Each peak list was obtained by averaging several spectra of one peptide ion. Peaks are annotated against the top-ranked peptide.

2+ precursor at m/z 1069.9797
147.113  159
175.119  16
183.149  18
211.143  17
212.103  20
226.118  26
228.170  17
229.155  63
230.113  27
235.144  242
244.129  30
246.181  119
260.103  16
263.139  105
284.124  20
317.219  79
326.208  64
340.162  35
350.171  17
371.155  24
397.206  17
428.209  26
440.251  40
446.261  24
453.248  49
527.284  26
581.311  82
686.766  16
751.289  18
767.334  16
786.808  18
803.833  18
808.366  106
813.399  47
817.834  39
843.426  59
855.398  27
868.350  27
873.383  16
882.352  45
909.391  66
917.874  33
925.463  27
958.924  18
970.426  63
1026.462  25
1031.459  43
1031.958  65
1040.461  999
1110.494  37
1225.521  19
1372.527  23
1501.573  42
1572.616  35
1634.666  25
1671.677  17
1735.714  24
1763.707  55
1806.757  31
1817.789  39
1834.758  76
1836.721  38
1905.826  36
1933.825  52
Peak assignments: 147.11 -> y1 +K; 246.18 -> y2 +V; 317.22 -> y3 +A; 446.26 -> y4 +E; 263.14 -> b2 +YV; 350.17 -> b3 +S; 855.40 -> b7; 970.43 -> b8 +D; 228.17 -> y2-H2O; 229.16 -> y2-NH3; 235.14 -> a2
Peptide call: YVSDSFRDC[Carbamidomethyl]FALECEAVK
Conf.: good
Monoisotopic mass: 2137.9449 Da; Share of listed intensity explained: 25%; Species: Escherichia coli; Order not fixed by the main ion series: Y1-V2, D4-R7, C9-C14

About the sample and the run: The origin of the sample is Escherichia coli. Fragmentation method: HCD.